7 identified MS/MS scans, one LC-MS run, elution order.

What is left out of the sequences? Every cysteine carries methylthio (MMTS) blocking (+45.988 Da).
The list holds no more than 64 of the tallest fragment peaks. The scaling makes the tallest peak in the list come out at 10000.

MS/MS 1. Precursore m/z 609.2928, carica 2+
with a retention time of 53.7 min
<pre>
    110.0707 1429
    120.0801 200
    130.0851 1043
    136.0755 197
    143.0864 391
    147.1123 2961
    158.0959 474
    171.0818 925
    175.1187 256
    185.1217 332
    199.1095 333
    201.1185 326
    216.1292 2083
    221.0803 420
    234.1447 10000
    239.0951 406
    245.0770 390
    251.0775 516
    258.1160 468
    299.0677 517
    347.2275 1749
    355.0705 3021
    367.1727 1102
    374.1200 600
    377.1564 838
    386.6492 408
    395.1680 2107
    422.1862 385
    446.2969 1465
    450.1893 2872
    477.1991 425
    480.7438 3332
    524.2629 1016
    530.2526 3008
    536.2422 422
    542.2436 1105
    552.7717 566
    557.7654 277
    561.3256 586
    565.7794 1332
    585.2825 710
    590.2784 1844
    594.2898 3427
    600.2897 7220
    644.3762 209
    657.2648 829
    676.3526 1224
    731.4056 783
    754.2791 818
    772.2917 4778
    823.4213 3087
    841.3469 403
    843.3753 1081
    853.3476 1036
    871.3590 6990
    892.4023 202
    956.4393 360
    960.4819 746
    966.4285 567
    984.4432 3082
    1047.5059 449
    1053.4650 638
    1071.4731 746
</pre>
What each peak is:
| m/z | ion |
|---|---|
| 147.1123 | y1 |
| 234.1447 | y2 |
| 347.2275 | y3 |
| 446.2969 | y4 |
| 561.3256 | y5 |
| 676.3526 | y6 |
| 823.4213 | y7 |
| 960.4819 | y8 |
| 480.7438 | y8^2 |
| 1047.5059 | y9 |
| 524.2629 | y9^2 |
| 552.7717 | y10^2 |
| 395.1680 | b4 |
| 657.2648 | b6 |
| 772.2917 | b7 |
| 386.6492 | b7^2 |
| 871.3590 | b8 |
| 984.4432 | b9 |
| 1071.4731 | b10 |
| 536.2422 | b10^2 |
| 130.0851 | y1-NH3 |
| 377.1564 | b4-H2O |
| 754.2791 | b7-H2O |
| 853.3476 | b8-H2O |
| 966.4285 | b9-H2O |
| 1053.4650 | b10-H2O |
| 367.1727 | a4 |
| 600.2897 | precursor-H2O^2 |
| 477.1991 | int FDDV |
| 110.0707 | immonium H |
| 120.0801 | immonium F |
Best hit: [+26.0157]-SGSHFDDVISK (strong, 85%); else none of these (very weak, 15%)
Modifications: an acetaldehyde adduct on the N-terminus
Cleavages seen: 10 of 10
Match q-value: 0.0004
Measured neutral mass: 1216.571 Da
Residues the ladder does not order: none

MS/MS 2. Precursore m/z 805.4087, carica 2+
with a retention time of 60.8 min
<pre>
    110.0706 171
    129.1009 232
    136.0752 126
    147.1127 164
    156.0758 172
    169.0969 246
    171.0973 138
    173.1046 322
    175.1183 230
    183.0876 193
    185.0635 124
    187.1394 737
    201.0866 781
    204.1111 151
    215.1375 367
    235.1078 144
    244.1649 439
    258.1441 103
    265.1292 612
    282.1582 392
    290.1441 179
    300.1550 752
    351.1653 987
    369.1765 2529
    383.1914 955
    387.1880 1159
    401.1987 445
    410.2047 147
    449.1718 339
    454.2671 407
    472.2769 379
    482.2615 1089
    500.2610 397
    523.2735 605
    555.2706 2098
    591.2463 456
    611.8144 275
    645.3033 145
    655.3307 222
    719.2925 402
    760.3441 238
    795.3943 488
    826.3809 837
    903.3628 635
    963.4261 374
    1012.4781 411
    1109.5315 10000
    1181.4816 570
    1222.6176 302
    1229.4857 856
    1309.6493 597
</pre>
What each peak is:
| m/z | ion |
|---|---|
| 175.1183 | y1 |
| 523.2735 | y4 |
| 826.3809 | y7 |
| 1012.4781 | y9 |
| 1109.5315 | y10 |
| 555.2706 | y10^2 |
| 1222.6176 | y11 |
| 611.8144 | y11^2 |
| 1309.6493 | y12 |
| 655.3307 | y12^2 |
| 201.0866 | b2 |
| 300.1550 | b3 |
| 387.1880 | b4 |
| 369.1765 | b4-H2O |
| 482.2615 | b5-H2O |
| 258.1441 | int AVS |
| 110.0706 | immonium H |
Best hit: EAVSIPSVSSEPNHR as its M+1 isotope (strong, 90%)
Modifications: none
Cleavages seen: 8 of 14
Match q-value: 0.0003
Measured neutral mass: 1608.803 Da (M+1 peak)
Residues the ladder does not order: E1-A2, S7-V8, S9-E11, P12-H14

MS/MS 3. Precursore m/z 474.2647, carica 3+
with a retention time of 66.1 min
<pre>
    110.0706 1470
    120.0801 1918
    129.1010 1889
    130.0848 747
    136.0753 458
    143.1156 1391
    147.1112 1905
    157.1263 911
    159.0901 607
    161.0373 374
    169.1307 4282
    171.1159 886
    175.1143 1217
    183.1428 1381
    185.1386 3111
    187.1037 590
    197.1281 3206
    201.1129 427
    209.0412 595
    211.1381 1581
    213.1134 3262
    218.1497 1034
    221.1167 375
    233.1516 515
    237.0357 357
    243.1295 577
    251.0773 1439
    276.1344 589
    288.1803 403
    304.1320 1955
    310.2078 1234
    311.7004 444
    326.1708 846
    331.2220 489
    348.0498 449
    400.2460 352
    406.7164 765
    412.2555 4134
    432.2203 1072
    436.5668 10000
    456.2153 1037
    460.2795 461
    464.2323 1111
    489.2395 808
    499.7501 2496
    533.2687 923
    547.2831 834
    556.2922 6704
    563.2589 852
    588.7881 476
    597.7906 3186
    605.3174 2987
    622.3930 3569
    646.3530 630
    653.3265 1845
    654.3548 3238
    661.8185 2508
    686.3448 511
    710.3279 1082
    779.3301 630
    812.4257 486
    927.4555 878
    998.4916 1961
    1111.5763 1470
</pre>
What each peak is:
| m/z | ion |
|---|---|
| 147.1112 | y1 |
| 218.1497 | y2 |
| 460.2795 | y4 |
| 812.4257 | y7 |
| 406.7164 | y7^2 |
| 927.4555 | y8 |
| 464.2323 | y8^2 |
| 998.4916 | y9 |
| 499.7501 | y9^2 |
| 1111.5763 | y10 |
| 556.2922 | y10^2 |
| 654.3548 | y12^2 |
| 310.2078 | b3 |
| 129.1010 | y1-H2O |
| 130.0848 | y1-NH3 |
| 547.2831 | y10-H2O^2 |
| 110.0706 | immonium H |
Best hit: IPVLADTNHQ[+0.9840]IAK (strong, 90%); else IPVLADTN[+0.9840]HQIAK (very weak, 5%)
The peaks do not settle the modification site.
Modifications: deamidation on Q10
Cleavages seen: 8 of 12
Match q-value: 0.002
Measured neutral mass: 1419.772 Da
Residues the ladder does not order: P2-V3, T7-H9, Q10-I11

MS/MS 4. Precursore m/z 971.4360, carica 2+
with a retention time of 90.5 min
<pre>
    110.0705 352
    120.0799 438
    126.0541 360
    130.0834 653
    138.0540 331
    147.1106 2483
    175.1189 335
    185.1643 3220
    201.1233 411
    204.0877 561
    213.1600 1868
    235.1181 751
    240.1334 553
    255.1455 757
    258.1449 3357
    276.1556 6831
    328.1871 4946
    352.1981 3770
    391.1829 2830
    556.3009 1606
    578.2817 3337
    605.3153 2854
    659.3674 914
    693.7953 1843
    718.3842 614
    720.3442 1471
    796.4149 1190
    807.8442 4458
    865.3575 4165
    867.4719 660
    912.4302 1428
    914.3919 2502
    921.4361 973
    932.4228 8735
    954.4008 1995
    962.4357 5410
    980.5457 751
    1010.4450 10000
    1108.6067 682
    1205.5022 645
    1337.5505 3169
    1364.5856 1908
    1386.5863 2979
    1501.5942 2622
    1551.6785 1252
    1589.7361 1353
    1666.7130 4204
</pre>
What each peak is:
| m/z | ion |
|---|---|
| 147.1106 | y1 |
| 276.1556 | y2 |
| 391.1829 | y3 |
| 605.3153 | y5 |
| 720.3442 | y6 |
| 932.4228 | y8 |
| 1364.5856 | y12 |
| 1501.5942 | y13 |
| 807.8442 | y14^2 |
| 865.3575 | y15^2 |
| 213.1600 | b2 |
| 328.1871 | b3 |
| 578.2817 | b5 |
| 1010.4450 | b9 |
| 1337.5505 | b12 |
| 1551.6785 | b14 |
| 1666.7130 | b15 |
| 258.1449 | y2-H2O |
| 185.1643 | a2 |
| 962.4357 | precursor-H2O^2 |
Best hit: IVDIDYGPDPDDTLDEK + a sodium ion in place of a proton (+21.982 Da) (site open) (strong, 90%)
Measured neutral mass: 1940.857 Da

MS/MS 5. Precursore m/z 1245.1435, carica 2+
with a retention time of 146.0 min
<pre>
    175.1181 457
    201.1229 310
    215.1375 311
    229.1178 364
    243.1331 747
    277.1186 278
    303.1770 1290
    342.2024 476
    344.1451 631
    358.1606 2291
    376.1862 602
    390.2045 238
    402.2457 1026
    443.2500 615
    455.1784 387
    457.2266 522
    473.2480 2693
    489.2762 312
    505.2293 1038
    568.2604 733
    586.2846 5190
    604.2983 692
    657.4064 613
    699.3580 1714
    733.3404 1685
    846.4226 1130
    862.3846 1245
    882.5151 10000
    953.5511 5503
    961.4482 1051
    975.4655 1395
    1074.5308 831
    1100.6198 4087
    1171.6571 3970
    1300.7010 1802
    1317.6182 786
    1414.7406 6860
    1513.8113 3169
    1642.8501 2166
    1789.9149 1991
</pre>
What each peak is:
| m/z | ion |
|---|---|
| 175.1181 | y1 |
| 303.1770 | y2 |
| 402.2457 | y3 |
| 657.4064 | y6 |
| 882.5151 | y8 |
| 953.5511 | y9 |
| 1100.6198 | y10 |
| 1171.6571 | y11 |
| 1300.7010 | y12 |
| 1414.7406 | y13 |
| 1513.8113 | y14 |
| 1642.8501 | y15 |
| 1789.9149 | y16 |
| 243.1331 | b2 |
| 358.1606 | b3 |
| 699.3580 | b6 |
| 846.4226 | b7 |
| 975.4655 | b8 |
| 1074.5308 | b9 |
| 1317.6182 | b11 |
| 568.2604 | b5-H2O |
| 215.1375 | a2 |
| 201.1229 | int DI-CO |
| 229.1178 | int DI |
| 277.1186 | int FE |
| 342.2024 | int IDI |
| 344.1451 | int DID |
| 376.1862 | int DIF |
| 390.2045 | int IFE |
| 457.2266 | int DIDI |
| 505.2293 | int DIFE |
Best hit: IEDIDIFEVNEAFAPQALAVQR as its M+1 isotope (very strong, 99%)
Modifications: none
Cleavages seen: 15 of 21
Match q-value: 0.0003
Measured neutral mass: 2488.272 Da (M+1 peak)
Residues the ladder does not order: I1-E2, I4-I6, P15-Q16, A17-A19

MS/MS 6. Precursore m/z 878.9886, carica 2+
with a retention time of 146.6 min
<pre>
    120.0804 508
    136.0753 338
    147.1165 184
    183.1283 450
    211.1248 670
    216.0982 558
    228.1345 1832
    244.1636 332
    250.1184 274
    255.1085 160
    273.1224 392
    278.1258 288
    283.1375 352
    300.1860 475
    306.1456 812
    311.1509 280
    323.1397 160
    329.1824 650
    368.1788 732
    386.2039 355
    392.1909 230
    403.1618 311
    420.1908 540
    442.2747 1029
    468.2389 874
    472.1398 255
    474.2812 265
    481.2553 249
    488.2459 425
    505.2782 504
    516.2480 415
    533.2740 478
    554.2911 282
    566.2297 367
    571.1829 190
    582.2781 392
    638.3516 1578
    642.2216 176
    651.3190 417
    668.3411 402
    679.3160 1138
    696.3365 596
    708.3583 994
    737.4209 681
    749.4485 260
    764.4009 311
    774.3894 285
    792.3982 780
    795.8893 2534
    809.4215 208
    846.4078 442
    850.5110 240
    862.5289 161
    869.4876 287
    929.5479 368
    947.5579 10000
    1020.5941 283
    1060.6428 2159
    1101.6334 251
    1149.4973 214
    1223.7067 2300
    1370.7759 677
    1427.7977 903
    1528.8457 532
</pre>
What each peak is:
| m/z | ion |
|---|---|
| 638.3516 | y6 |
| 737.4209 | y7 |
| 850.5110 | y8 |
| 947.5579 | y9 |
| 474.2812 | y9^2 |
| 1060.6428 | y10 |
| 1223.7067 | y11 |
| 1370.7759 | y12 |
| 1427.7977 | y13 |
| 1528.8457 | y14 |
| 228.1345 | b2 |
| 329.1824 | b3 |
| 386.2039 | b4 |
| 533.2740 | b5 |
| 696.3365 | b6 |
| 809.4215 | b7 |
| 929.5479 | y9-H2O |
| 516.2480 | b5-NH3 |
| 679.3160 | b6-NH3 |
| 792.3982 | b7-NH3 |
| 505.2782 | a5 |
| 668.3411 | a6 |
| 869.4876 | precursor-H2O^2 |
| 216.0982 | int NT |
| 255.1085 | int NTG-H2O |
| 273.1224 | int NTG |
| 306.1456 | int TGF |
| 420.1908 | int NTGF |
| 120.0804 | immonium F |
| 136.0753 | immonium Y |
Best hit: LNTGFYIPLVGLGTYK as its M+1 isotope (very strong, 99%)
Modifications: none
Cleavages seen: 9 of 15
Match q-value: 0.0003
Measured neutral mass: 1755.963 Da (M+1 peak)
Residues the ladder does not order: L1-N2, G11-K16

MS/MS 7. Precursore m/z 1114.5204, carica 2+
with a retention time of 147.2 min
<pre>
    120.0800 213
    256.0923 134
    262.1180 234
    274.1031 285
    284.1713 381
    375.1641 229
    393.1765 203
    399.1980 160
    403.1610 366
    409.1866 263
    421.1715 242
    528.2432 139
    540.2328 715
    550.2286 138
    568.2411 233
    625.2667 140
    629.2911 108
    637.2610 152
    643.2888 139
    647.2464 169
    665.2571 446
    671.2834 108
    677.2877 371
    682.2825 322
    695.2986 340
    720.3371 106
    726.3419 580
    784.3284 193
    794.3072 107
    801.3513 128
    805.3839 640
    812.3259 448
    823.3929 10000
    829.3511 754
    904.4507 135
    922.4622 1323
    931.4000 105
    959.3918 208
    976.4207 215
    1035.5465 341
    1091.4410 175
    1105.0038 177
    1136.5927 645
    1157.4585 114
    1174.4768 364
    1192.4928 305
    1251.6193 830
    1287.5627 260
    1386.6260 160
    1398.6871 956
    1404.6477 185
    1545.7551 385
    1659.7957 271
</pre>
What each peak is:
| m/z | ion |
|---|---|
| 284.1713 | y2 |
| 399.1980 | y3 |
| 528.2432 | y4 |
| 629.2911 | y5 |
| 726.3419 | y6 |
| 823.3929 | y7 |
| 922.4622 | y8 |
| 1035.5465 | y9 |
| 1136.5927 | y10 |
| 1251.6193 | y11 |
| 1398.6871 | y12 |
| 1545.7551 | y13 |
| 1659.7957 | y14 |
| 274.1031 | b3 |
| 421.1715 | b4 |
| 568.2411 | b5 |
| 682.2825 | b6 |
| 829.3511 | b7 |
| 976.4207 | b8 |
| 1091.4410 | b9 |
| 1192.4928 | b10 |
| 1404.6477 | b12 |
| 805.3839 | y7-H2O |
| 904.4507 | y8-H2O |
| 256.0923 | b3-H2O |
| 403.1610 | b4-H2O |
| 550.2286 | b5-H2O |
| 665.2571 | b6-NH3 |
| 812.3259 | b7-NH3 |
| 959.3918 | b8-NH3 |
| 1174.4768 | b10-H2O |
| 1287.5627 | b11-H2O |
| 1386.6260 | b12-H2O |
| 393.1765 | a4 |
| 801.3513 | a7 |
| 262.1180 | int FN |
| 409.1866 | int FFN |
| 540.2328 | int PPTED |
| 677.2877 | int PPTEDH |
| 120.0800 | immonium F |
Best hit: ADSFFNFFDTIVPPTEDHK as its M+1 isotope (very strong, 99%)
Modifications: none
Cleavages seen: 15 of 18
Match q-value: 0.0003
Measured neutral mass: 2227.026 Da (M+1 peak)
Residues the ladder does not order: A1-S3, H18-K19

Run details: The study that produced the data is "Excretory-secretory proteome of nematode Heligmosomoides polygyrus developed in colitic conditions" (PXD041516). The analysed material came from Heligmosomoides polygyrus bakeri. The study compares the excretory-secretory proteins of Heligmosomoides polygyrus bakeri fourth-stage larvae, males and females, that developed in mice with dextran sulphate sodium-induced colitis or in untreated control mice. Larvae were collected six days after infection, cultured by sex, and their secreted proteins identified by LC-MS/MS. L4 larvae collected 6 days post infection, cultured in vitro by sex; excretory-secretory proteins trypsin digested; LC-MS/MS on LTQ Orbitrap Elite (HCD); Mascot search against NCBInr Nematoda. Recorded for this sample: material: excretory-secretory products; time: L4 stage (6 days post infection). Proteins were cut into peptides with trypsin. Tandem mass spectra were obtained on LTQ Orbitrap Elite.